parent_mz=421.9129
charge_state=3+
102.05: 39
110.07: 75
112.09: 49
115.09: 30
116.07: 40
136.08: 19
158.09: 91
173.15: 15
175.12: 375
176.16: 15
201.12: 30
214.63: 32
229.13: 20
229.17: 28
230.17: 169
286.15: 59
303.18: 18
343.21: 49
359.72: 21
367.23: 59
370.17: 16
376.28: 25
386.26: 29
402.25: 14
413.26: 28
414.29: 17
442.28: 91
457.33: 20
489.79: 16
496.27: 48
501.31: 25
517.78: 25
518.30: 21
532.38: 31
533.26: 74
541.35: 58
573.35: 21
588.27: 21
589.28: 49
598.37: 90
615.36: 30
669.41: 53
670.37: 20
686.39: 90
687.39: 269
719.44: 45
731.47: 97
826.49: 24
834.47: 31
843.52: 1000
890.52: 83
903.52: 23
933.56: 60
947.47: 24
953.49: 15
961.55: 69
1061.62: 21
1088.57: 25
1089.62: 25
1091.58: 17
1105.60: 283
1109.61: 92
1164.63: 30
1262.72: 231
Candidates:
1) [TMT6plex]-MGDK[TMT6plex]AQR (confidence 98%)
Formula: C47[13C]8H96N14[15N]2O15S
Calculated mass: 1262.7171 Da
Precursor mass error: -0.2 ppm
Intensity explained: 26%
Cleavages seen: 5 of 6
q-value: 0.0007
Source protein: U5 small nuclear ribonucleoprotein 200 kDa helicase (SNRNP200, O75643)
Residues: 52-58
Species: Homo sapiens
Neutral mass: 1262.717 Da
Order not fixed by the main ion series: G2-D3
Peak labels: y1 = 175.12, tag ion = 230.17, y4 = 731.47, y1-NH3 = 158.09, b4 = 890.52, b3 = 533.26, b5 = 961.55, a5 = 933.56, y2-NH3 = 286.15, immonium R-NH3 = 112.09, b6 = 1089.62, y6 = 903.52, a6 = 1061.62, y2 = 303.18

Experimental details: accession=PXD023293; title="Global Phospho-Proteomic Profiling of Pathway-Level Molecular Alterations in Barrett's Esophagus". organism=Homo sapiens. Sample details: material: esophageal biopsy; multiplexed: Barrett's esophagus, paired adjacent normal and non-Barrett's control biopsies. For digestion, trypsin was used. The measurements were made on Q Exactive HF-X. Peaks come from MaxQuant's processed lists, in which most multiply charged fragments are given as 1+.